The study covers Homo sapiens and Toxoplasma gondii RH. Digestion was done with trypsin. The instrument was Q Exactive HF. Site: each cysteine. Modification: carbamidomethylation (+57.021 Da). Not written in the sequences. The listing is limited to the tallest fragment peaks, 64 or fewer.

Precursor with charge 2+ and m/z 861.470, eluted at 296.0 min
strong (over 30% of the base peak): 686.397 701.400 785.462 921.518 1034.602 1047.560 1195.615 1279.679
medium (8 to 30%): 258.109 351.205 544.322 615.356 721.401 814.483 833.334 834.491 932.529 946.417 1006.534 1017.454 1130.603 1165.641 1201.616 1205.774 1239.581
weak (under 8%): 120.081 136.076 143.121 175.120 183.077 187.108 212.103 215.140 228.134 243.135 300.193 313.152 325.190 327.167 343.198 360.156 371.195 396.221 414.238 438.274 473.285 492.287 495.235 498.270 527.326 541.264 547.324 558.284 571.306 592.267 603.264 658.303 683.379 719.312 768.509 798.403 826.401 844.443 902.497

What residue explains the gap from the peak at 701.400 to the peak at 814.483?
Delta = 113.083; match: leucine or isoleucine (L/I) (residue mass 113.084).

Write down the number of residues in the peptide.
It has 16 residues.

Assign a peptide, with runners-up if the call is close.
SVLNIM[Oxidation]SFLPGPVFGK [99%]

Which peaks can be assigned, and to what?
120.081: imm. F
187.108: b2+
300.193: b3+
351.205: y3+
396.221: b4-H2O+
414.238: b4+
498.270: internal PGPVF
527.326: b5+
547.324: y5+
701.400: y7+
814.483: y8+
1195.615: y11+

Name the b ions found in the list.
b2, b3, b4 and b5.

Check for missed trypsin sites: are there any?
Missed sites: 0.